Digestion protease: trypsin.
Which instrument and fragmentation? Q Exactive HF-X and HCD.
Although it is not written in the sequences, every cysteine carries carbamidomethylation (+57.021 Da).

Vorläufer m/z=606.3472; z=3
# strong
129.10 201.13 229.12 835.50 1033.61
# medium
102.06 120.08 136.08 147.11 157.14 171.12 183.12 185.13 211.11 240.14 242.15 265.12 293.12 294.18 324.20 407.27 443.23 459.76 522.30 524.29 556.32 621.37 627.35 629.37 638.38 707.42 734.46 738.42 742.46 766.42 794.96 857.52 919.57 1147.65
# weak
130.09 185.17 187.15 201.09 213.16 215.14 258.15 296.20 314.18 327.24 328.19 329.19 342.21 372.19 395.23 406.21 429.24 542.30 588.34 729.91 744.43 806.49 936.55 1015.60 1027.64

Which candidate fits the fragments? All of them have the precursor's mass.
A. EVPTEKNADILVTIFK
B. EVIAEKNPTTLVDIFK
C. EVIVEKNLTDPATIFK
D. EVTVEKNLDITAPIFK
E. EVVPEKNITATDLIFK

B fits best.

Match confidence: 99%
Labelled peaks:
m/z 102.06: a1
m/z 120.08: immonium F
m/z 129.10: y1-H2O
m/z 130.09: y1-NH3
m/z 147.11: y1
m/z 157.14: internal IA-CO
m/z 185.13: internal IA
m/z 185.17: internal VI-CO
m/z 187.15: internal TL-CO
m/z 201.09: internal AE
m/z 201.13: a2
m/z 211.11: b2-H2O
m/z 213.16: internal VI
m/z 215.14: internal TL
m/z 229.12: b2
m/z 240.14: internal EK-H2O
m/z 258.15: internal EK
m/z 294.18: y2
m/z 314.18: internal IAE
m/z 324.20: b3-H2O
m/z 328.19: internal LVD
m/z 329.19: internal AEK
m/z 342.21: b3
m/z 372.19: internal EKN
m/z 395.23: b4-H2O
m/z 407.27: y3
m/z 429.24: internal TLVD
m/z 443.23: internal AEKN
m/z 522.30: y4
m/z 621.37: y5
m/z 629.37: y11-H2O(2+)
m/z 638.38: y11(2+)
m/z 729.91: y13-NH3(2+)
m/z 734.46: y6
m/z 738.42: y13(2+)
m/z 766.42: b7-H2O
m/z 794.96: y14(2+)
m/z 835.50: y7
m/z 936.55: y8
m/z 1015.60: y9-H2O
m/z 1033.61: y9
m/z 1147.65: y10